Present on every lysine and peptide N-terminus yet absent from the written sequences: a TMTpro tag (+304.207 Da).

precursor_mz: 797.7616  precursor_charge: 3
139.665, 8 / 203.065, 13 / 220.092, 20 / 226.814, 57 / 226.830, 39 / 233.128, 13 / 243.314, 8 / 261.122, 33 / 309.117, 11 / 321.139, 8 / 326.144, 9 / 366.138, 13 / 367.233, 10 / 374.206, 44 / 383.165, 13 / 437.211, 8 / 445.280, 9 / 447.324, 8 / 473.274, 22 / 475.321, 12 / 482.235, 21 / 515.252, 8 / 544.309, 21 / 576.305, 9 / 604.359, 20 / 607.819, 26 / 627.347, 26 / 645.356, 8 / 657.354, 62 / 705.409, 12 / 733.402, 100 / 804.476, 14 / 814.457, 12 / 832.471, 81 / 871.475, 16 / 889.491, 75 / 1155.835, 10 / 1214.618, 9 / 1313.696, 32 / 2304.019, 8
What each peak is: y(2) (220.09), y(3) (321.14), b(2) (475.32), b(3) (604.36), b(4) (733.40), b(5) (832.47), b(6) (889.49), b(9) (1214.62), b(10) (1313.70), y(2)-NH3 (203.07), b(5)-H2O (814.46), b(6)-H2O (871.48), a(2) (447.32), a(4) (705.41), a(5) (804.48), internal-PY-CO (233.13), internal-PY (261.12), internal-PNN (326.14), internal-PYI (374.21), internal-GPNN (383.17), internal-VPYI (473.27), internal-PYIVA (544.31), internal-PYIVAT (645.36)
Best hit: GIEEVGPNNVPYIVATITSN - 0.90
Precursor error: -1.0 ppm
Bonds covered: 9 of 19
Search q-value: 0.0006
Measured neutral mass: 2390.263 Da
Specificity: one end was not made by the enzyme
Stretches of unproven order: G1-I2, P7-N9, P11-I17, S19-N20

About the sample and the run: The protein sample was treated with trypsin for digestion. Mass spectrometer: Orbitrap Fusion Lumos.